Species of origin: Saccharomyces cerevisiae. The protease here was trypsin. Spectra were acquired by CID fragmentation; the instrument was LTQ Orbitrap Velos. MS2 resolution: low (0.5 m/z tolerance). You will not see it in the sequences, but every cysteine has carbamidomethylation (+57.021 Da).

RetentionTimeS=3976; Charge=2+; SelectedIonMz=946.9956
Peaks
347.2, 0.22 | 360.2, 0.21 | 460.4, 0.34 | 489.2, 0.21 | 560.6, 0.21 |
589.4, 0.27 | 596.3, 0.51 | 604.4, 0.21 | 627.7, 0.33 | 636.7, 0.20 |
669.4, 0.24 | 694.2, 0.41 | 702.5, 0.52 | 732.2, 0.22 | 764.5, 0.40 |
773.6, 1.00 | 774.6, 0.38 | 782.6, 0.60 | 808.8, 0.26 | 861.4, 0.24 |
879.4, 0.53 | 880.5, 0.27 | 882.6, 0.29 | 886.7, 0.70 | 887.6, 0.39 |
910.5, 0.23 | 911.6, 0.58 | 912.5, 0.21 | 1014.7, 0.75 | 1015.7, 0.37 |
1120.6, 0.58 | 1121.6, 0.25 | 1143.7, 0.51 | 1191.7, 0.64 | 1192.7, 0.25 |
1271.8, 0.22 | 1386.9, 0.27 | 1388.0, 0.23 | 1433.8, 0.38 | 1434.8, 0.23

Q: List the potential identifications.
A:
- [Acetyl]-SFTEDQEKIALEILSK (99%)

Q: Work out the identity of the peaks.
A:
y7 773.6
y9 1014.7
y8 886.7
b10 1191.7
b9 1120.6
b7 879.4
y6 702.5
y10 1143.7
y12^2 694.2
y8 13C 887.6
y7 13C 774.6
b12 1433.8
y9 13C 1015.7
y4 460.4
y15^2 882.6
y12 1386.9
y5 589.4
b7 13C 880.5
b10 13C 1192.7
b9 13C 1121.6
b7-H2O 861.4
b12 13C 1434.8
y12 13C 1388.0
y11 1271.8
y3 347.2
b4-H2O 489.2
b5-H2O 604.4
b3-H2O 360.2
y11^2 636.7

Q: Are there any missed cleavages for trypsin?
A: The count is 1, after K8.